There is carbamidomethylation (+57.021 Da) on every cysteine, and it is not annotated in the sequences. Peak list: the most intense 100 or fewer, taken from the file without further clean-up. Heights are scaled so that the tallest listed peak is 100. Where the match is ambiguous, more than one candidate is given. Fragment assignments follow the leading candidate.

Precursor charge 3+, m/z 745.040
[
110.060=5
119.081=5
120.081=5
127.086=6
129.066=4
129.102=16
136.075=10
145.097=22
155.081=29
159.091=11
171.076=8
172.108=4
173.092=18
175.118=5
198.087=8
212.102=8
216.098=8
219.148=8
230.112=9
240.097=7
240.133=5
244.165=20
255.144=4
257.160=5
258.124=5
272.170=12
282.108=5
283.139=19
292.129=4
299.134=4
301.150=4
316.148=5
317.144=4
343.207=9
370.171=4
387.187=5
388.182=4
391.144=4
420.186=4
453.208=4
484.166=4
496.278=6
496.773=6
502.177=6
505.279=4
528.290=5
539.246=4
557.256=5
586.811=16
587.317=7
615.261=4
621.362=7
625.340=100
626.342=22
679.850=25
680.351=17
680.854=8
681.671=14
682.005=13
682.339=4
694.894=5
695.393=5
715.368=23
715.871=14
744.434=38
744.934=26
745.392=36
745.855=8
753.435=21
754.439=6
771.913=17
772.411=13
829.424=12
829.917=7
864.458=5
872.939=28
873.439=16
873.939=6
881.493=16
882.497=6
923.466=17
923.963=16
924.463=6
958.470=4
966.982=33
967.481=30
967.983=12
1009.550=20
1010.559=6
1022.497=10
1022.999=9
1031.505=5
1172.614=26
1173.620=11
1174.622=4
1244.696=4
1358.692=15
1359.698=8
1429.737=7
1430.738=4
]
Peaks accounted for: 625.34 y6, 155.08 PG internal, 872.94 y15++, 1172.61 y10, 679.85 y11++, 715.37 y12++, 626.34 y6 isotope, 753.44 y7, 1009.55 y9, 283.14 PGQ internal, 680.35 y11++ isotope, 771.91 y13++, 873.44 y15++ isotope, 586.81 y10++, 881.49 y8, 1358.69 y11, 715.87 y12++ isotope, 772.41 y13++ isotope, 829.42 y14++, 272.17 y2, 1173.62 y10 isotope, 159.09 W immonium, 136.08 Y immonium, 343.21 y3, 680.85 y11++ 2nd isotope, 216.10 b2, 198.09 b2-H2O, 1359.70 y11 isotope, 1429.74 y12, 587.32 y10++ isotope, 1010.56 y9 isotope, 882.50 y8 isotope, 127.09 PG-CO internal, 873.94 y15++ 2nd isotope, 754.44 y7 isotope, 258.12 AW internal, 175.12 y1, 864.46 y8-NH3, 316.15 SN(deam)L internal, 387.19 SN(deam)LA internal, 257.16 QK internal, 528.29 y5, 255.14 y2-NH3, 505.28 y9++, 292.13 YQ internal, 172.11 y3++, 1430.74 y12 isotope, 420.19 YQQ internal, 1174.62 y10 2nd isotope
Proposed peptide: SQSVSSN(deam)LAWYQQKPGQAPR, probability 99%
Modified residues: deamidation on N7
Elemental formula: C97H149N29O32
Backbone bonds with an ion: 15 of 19
Residues whose order the peaks leave open: S1-Q2, S3-S5, G16-Q17

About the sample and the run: Species of origin: Homo sapiens. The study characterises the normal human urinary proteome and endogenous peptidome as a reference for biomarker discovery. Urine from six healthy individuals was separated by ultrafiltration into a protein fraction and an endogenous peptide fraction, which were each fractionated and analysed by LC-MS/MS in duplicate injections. For these spectra the fragmentation method was HCD.